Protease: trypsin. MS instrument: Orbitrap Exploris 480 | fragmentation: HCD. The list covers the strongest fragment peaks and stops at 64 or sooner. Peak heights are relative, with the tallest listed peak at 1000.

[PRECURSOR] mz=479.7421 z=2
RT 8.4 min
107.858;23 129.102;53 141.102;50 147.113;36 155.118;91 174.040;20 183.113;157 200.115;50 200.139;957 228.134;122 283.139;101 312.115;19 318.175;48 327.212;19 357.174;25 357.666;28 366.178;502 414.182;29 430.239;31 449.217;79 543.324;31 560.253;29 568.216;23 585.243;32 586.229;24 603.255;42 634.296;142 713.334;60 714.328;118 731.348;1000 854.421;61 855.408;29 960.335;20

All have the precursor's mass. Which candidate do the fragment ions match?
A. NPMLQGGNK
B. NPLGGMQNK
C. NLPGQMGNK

C
b and y ions matched to peaks: 2 for A, 2 for B and 7 for C.

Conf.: secure, 99%
Explained peaks:
| m/z | ion |
|---|---|
| 129.102 | y1-H2O |
| 147.113 | y1 |
| 200.139 | a2 |
| 228.134 | b2 |
| 283.139 | PGQ internal |
| 318.175 | y3 |
| 357.666 | y7-NH3²⁺ |
| 366.178 | y7²⁺ |
| 414.182 | PGQM internal |
| 449.217 | y4 |
| 560.253 | y5-NH3 |
| 585.243 | PGQMGN internal |
| 634.296 | y6 |
| 714.328 | y7-NH3 |
| 731.348 | y7 |